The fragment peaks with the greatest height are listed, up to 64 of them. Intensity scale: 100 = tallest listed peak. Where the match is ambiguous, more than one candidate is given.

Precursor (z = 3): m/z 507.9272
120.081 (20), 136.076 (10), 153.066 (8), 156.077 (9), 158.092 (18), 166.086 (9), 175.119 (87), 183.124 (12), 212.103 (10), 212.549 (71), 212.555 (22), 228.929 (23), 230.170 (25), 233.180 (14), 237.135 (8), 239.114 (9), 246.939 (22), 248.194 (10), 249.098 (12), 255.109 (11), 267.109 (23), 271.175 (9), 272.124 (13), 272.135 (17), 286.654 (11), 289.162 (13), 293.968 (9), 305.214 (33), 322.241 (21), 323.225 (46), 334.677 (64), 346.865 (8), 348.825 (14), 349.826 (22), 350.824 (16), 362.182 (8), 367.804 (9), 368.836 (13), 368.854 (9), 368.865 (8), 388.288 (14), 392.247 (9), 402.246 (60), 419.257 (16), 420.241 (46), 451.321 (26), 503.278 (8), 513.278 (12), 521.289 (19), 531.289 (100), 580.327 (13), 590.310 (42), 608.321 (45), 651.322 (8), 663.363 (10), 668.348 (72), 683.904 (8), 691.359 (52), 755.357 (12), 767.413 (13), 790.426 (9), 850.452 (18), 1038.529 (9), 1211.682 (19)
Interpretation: [TMTpro]-DTSM[Oxidation]VHELNR
P(correct): 99%
PTMs: a TMTpro tag on the N-terminus and oxidation on M4
Chemical formula: C56[13C]7H105N17[15N]2O22S
Calculated monoisotopic mass: 1520.7578 Da
Share of listed intensity explained: 59%
Backbone bonds with an ion: 9 of 9
Neutral mass: 1520.760 Da
Peak annotations:
120.081 20 unassigned
136.076 10 unassigned
153.066 8 unassigned
156.077 9 unassigned
158.092 18 y1-NH3
166.086 9 unassigned
175.119 87 y1
183.124 12 unassigned
212.103 10 unassigned
212.549 71 unassigned
212.555 22 unassigned
228.929 23 unassigned
230.170 25 unassigned
233.180 14 unassigned
237.135 8 VH internal
239.114 9 HE-CO internal
246.939 22 unassigned
248.194 10 unassigned
249.098 12 HE-H2O internal
255.109 11 unassigned
267.109 23 HE internal
271.175 9 unassigned
272.124 13 unassigned
272.135 17 y2-NH3
286.654 11 unassigned
289.162 13 y2
293.968 9 unassigned
305.214 33 whole tag
322.241 21 unassigned
323.225 46 unassigned
334.677 64 y5++
346.865 8 unassigned
348.825 14 unassigned
349.826 22 unassigned
350.824 16 unassigned
362.182 8 unassigned
367.804 9 unassigned
368.836 13 unassigned
368.854 9 unassigned
368.865 8 unassigned
388.288 14 unassigned
392.247 9 a1
402.246 60 y3
419.257 16 unassigned
420.241 46 b1
451.321 26 unassigned
503.278 8 b2-H2O
513.278 12 y4-H2O
521.289 19 b2
531.289 100 y4
580.327 13 a3
590.310 42 b3-H2O
608.321 45 b3
651.322 8 y5-NH3
663.363 10 unassigned
668.348 72 y5
683.904 8 unassigned
691.359 52 b4-CH4SO
755.357 12 b4
767.413 13 y6
790.426 9 b5-CH4SO
850.452 18 y7-CH4SO
1038.529 9 y9-CH4SO
1211.682 19 unassigned

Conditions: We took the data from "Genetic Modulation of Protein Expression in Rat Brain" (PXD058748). The specimen is from Rattus norvegicus. Recorded for this sample: material: whole brain. Protease: trypsin. Run on Orbitrap Fusion, fragmented with HCD.